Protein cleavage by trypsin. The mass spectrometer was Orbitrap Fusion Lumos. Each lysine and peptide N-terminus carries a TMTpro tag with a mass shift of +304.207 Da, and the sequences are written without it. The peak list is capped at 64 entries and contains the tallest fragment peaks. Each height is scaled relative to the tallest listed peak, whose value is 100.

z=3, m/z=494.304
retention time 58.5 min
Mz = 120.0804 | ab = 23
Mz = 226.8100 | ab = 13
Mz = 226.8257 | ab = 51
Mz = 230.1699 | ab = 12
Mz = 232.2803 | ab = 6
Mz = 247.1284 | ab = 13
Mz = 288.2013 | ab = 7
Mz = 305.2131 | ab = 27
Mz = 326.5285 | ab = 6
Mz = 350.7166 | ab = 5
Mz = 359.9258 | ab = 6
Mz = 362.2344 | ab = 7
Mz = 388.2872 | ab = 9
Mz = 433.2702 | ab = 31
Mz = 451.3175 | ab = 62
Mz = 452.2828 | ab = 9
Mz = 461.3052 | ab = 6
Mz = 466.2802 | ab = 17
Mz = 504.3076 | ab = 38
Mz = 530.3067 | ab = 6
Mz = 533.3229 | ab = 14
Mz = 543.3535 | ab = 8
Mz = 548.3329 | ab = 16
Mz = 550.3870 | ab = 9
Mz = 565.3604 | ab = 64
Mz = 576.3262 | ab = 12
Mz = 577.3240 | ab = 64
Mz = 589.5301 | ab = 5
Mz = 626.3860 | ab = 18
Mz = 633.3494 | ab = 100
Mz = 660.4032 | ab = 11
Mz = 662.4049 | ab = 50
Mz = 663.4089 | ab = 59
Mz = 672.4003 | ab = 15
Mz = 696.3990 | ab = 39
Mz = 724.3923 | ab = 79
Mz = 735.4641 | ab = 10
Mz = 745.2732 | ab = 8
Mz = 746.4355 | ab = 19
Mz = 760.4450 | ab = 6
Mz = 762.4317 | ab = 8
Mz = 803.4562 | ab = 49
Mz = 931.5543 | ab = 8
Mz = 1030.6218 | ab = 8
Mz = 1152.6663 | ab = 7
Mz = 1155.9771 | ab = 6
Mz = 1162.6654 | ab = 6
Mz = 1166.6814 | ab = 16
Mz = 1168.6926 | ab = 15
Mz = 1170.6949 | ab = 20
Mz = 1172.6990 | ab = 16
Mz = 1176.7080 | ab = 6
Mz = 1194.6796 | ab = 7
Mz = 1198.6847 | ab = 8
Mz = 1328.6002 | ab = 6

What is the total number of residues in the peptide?
The peptide has 9 residues.

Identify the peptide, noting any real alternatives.
GAAELGLNK (confidence 99%)

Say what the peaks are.
y1 = 451.32, y2 = 565.36, y4 = 735.46, b1 = 362.23, b2 = 433.27, b3 = 504.31, b4 = 633.35, b5 = 746.44, b6 = 803.46, y2-17 = 548.33, y7-18 = 1030.62, intact tag = 305.21

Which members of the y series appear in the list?
y1, y2 and y4.